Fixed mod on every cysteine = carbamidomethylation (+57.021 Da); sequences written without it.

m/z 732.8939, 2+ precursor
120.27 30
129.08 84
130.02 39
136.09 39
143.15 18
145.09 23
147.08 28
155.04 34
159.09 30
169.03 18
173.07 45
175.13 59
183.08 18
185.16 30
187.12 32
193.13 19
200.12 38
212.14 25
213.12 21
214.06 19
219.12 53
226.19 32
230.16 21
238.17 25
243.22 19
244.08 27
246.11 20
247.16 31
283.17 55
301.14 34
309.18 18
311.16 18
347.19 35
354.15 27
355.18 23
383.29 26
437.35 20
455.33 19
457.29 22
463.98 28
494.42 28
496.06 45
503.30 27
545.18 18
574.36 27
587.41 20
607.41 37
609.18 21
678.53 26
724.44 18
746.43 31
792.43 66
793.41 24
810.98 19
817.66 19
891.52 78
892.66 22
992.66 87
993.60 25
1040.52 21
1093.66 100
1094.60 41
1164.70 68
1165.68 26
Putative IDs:
#1 AGATATTVNALFTAR	confident, 99%
Mods: none
Chemical formula: C63H105N19O21
Backbone bonds with an ion: 13 of 14
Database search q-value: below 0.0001
Protein: 4-coumarate CoA ligase (MSMEI_2300, I7FB52)
Position in protein: 91-105
Taxon: Mycolicibacterium smegmatis
Fragment matches:
120.27 30 imm(F)
129.08 84 b2
130.02 39 ?
136.09 39 ?
143.15 18 ?
145.09 23 ?
147.08 28 ?
155.04 34 ?
159.09 30 ?
169.03 18 ?
173.07 45 ?
175.13 59 y1
183.08 18 ?
185.16 30 ?
187.12 32 ?
193.13 19 ?
200.12 38 b3
212.14 25 ?
213.12 21 ?
214.06 19 ?
219.12 53 ?
226.19 32 ?
230.16 21 ?
238.17 25 ?
243.22 19 ?
244.08 27 ?
246.11 20 y2
247.16 31 ?
283.17 55 b4-H2O
301.14 34 b4
309.18 18 ?
311.16 18 ?
347.19 35 y3
354.15 27 b5-H2O
355.18 23 ?
383.29 26 ?
437.35 20 ?
455.33 19 b6-H2O
457.29 22 ?
463.98 28 ?
494.42 28 y4
496.06 45 ?
503.30 27 ?
545.18 18 ?
574.36 27 b7
587.41 20 ?
607.41 37 y5
609.18 21 ?
678.53 26 y6
724.44 18 ?
746.43 31 ?
792.43 66 y7
793.41 24 y7 isotope
810.98 19 ?
817.66 19 ?
891.52 78 y8
892.66 22 y8 isotope
992.66 87 y9
993.60 25 y9 isotope
1040.52 21 ?
1093.66 100 y10
1094.60 41 y10 isotope
1164.70 68 y11
1165.68 26 y11 isotope

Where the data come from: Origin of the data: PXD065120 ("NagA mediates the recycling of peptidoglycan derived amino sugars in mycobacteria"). Source species: Mycolicibacterium smegmatis. Sample conditions: material: whole cells; medium: Middlebrook 7H9; time: mid-exponential phase (OD600 0.8); genotype: wild type. The digestion used trypsin. Which instrument? Orbitrap Fusion. Low-resolution MS/MS; allow 0.5 m/z on fragment masses.